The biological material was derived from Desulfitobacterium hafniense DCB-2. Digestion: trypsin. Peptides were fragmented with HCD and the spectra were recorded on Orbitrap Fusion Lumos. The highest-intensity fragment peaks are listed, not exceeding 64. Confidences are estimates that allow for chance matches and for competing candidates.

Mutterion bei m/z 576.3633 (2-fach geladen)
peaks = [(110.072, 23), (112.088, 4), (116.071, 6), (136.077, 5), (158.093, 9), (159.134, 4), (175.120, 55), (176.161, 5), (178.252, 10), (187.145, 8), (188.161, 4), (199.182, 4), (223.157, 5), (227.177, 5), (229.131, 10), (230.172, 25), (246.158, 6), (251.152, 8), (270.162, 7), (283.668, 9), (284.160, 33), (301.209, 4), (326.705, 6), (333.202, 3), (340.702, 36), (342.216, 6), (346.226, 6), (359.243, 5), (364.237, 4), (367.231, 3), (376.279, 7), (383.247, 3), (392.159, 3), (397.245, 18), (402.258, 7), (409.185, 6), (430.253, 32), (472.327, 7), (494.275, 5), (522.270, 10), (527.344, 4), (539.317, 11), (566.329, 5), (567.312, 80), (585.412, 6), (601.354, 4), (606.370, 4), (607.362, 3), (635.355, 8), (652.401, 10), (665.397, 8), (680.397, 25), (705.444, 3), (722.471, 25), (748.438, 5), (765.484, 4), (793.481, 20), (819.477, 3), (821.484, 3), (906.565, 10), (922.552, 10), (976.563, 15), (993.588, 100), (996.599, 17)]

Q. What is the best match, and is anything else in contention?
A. [+229.1629]-HLAELIAR - confident

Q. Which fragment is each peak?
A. imm(H) = 110.07; imm(R-NH3) = 112.09; y1-NH3 = 158.09; y1 = 175.12; y2-NH3 = 229.13; tag ion = 230.17; y2 = 246.16; b4 2+ = 340.70; y3-NH3 = 342.22; y3 = 359.24; b1 = 367.23; b5 2+ = 397.25; y4 = 472.33; a4 = 652.40; b4 = 680.40; a5 = 765.48; b5 = 793.48; b6 = 906.57

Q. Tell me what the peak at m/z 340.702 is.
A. The annotation at m/z 340.702 is b4 2+, which stands for the first 4 residues (HLAE), charge 2+.

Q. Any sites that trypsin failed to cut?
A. None.

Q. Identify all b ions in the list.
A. b1, b4, b5 and b6.